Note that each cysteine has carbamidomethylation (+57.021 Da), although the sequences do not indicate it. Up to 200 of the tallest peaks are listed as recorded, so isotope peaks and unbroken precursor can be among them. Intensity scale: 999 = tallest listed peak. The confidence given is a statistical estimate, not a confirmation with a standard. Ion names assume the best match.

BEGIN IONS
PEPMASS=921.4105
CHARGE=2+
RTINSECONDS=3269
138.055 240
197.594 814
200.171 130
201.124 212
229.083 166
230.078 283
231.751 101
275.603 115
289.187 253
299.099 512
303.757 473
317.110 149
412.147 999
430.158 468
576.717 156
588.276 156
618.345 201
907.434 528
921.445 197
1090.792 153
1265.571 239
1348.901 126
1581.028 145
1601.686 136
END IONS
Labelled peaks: 289.187 (y3), 618.345 (y6), 907.434 (y9), 1265.571 (y13), 229.083 (b2), 430.158 (b4), 201.124 (y2-17), 412.147 (b4-18), 230.078 (internal DN), 299.099 (internal DNS-18), 317.110 (internal DNS)
Proposed peptide: (+42.01)-ADNSFSDGVSSDSLEAAK (90%)
Monoisotopic mass: 1840.7963 Da | Precursor error: +5.5 ppm | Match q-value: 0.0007 | Source protein: Nucleosome assembly protein 1 like 4 (NAP1L4, A0A3Q2HV51) | Observed mass: 1840.806 Da | Residues the ladder does not order: A1-D2, N3-S4, S6-V9, S10-D12, S13-E15, A16-K18

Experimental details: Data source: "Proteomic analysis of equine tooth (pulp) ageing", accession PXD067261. The analysed material came from Equus caballus. Label-free proteomics of horse cheek tooth dental pulp to characterise protein changes with ageing and dental disease. Teeth came from mature adult, old healthy and diseased (apical infection) horses, with old healthy teeth as age-matched controls for disease. Experimental condition: material: dental pulp of cheek tooth; extract: guanidine hydrochloride extract. The proteins underwent trypsin digestion. Note that the instrument was Q Exactive HF.